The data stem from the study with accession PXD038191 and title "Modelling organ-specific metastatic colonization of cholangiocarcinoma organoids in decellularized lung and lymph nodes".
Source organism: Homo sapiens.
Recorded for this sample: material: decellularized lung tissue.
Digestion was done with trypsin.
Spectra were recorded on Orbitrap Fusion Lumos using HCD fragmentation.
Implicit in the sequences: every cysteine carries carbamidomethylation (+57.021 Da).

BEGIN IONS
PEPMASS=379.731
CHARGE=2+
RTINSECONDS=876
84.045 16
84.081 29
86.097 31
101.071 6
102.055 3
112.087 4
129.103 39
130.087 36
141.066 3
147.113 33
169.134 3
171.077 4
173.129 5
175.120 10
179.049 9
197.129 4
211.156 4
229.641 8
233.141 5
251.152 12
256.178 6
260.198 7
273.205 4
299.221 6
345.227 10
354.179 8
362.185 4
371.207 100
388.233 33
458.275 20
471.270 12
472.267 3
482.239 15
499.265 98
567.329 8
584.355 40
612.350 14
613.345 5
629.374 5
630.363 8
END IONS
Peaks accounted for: 147.113 y1+; 630.363 y6+; 458.275 b4+; 229.641 b4++; 612.350 b6+; 129.103 y1-H2O+; 130.087 y1-NH3+; 584.355 a6+; 84.081 K-NH3 immonium
Rank 1: KKNSGPK
Conf.: very weak
Other possibilities: RTSLGPK (very weak)
Observed mass: 757.447 Da